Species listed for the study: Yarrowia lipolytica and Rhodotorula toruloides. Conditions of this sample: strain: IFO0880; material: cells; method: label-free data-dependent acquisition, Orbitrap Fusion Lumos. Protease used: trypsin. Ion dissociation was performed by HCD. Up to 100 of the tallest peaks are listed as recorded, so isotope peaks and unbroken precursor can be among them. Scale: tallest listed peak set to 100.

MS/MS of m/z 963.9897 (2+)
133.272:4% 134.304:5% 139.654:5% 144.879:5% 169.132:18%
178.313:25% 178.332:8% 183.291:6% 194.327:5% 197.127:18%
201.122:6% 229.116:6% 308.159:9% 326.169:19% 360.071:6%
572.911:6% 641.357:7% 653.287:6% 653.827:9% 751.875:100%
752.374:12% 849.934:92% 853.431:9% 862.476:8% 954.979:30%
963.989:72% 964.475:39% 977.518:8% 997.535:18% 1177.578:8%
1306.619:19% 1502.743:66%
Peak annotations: 862.48: y8, 1177.58: y11, 1306.62: y12, 1502.74: y14, 751.88: y14^2, 849.93: y16^2, 229.12: b2, 326.17: b3, 308.16: b3-H2O, 201.12: a2, 954.98: precursor-H2O^2, 963.99: precursor^2, 169.13: int VP-CO, 197.13: int VP, 752.37: y14^2 M+1
Suggested sequence: EVPVPVEAEDGSSQTVRK [0.90]
Mods: none
Theoretical neutral mass: 1925.9694 Da
Bonds covered: 6 of 17
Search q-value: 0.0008
Observed mass: 1925.965 Da